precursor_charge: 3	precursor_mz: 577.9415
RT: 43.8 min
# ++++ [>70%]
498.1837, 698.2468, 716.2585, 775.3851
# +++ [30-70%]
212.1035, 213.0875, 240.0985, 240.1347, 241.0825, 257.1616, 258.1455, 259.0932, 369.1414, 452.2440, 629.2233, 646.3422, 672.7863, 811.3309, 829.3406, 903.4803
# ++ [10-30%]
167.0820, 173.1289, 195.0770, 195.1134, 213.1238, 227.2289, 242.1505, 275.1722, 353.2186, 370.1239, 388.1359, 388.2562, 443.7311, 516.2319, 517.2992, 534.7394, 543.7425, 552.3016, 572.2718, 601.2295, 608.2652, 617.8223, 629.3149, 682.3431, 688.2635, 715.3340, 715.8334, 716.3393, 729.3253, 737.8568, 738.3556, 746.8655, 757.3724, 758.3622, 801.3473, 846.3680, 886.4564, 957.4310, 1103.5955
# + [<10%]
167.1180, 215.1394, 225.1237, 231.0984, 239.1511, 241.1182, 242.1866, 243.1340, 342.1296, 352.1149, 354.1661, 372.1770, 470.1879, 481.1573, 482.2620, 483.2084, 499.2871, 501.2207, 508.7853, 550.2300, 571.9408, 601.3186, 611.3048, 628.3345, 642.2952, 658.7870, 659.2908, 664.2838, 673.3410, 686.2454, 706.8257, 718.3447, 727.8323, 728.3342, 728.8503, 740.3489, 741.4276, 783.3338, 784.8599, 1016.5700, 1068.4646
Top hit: QEE[Dehydrated]EMSLKEEELQK (45%) or QEEE[Dehydrated]MSLKEEELQK (35%) or QE[Dehydrated]EEMSLKEEELQK (10%)
Positional isomers that this scan does not fully resolve.
From protein: Myosin-11a isoform X1 (myh11a, A0A8M9QFE6)
Residues: 857-870
Fragment assignments for the first candidate:
275.1722,y2
388.2562,y3
517.2992,y4
646.3422,y5
775.3851,y6
903.4803,y7
452.2440,y7++
1016.5700,y8
508.7853,y8++
1103.5955,y9
552.3016,y9++
617.8223,y10++
682.3431,y11++
737.8568,y12++
369.1414,b3
498.1837,b4
629.2233,b5
716.2585,b6
829.3406,b7
957.4310,b8
543.7425,b9++
608.2652,b10++
672.7863,b11++
729.3253,b12++
257.1616,y2-H2O
258.1455,y2-NH3
499.2871,y4-H2O
628.3345,y5-H2O
629.3149,y5-NH3
757.3724,y6-H2O
758.3622,y6-NH3
886.4564,y7-NH3
443.7311,y7-NH3++
673.3410,y11-H2O++
728.8503,y12-H2O++
240.0985,b2-H2O
241.0825,b2-NH3
352.1149,b3-NH3
481.1573,b4-NH3
698.2468,b6-H2O
811.3309,b7-H2O
1068.4646,b9-H2O
534.7394,b9-H2O++
470.1879,a4
601.2295,a5
688.2635,a6
801.3473,a7
571.9408,precursor-H2O+++
572.2718,precursor-NH3+++
215.1394,internal EL-CO
225.1237,internal EL-H2O
231.0984,internal EE-CO
242.1505,internal LQ
242.1866,internal LK
243.1340,internal EL
259.0932,internal EE
354.1661,internal EEL-H2O
370.1239,internal EE[Dehydrated]E
372.1770,internal EEL
388.1359,internal EEE
501.2207,internal EEEL
516.2319,internal KEEE
738.3556,y12++ 13C

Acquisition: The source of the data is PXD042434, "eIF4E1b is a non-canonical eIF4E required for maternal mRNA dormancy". The biological source of the sample is Danio rerio. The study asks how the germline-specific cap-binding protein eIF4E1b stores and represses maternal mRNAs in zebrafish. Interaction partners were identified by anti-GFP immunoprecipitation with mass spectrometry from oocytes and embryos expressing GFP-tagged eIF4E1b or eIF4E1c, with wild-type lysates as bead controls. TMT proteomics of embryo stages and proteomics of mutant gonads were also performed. The enzyme used for digestion was trypsin. Method used for fragmentation: HCD.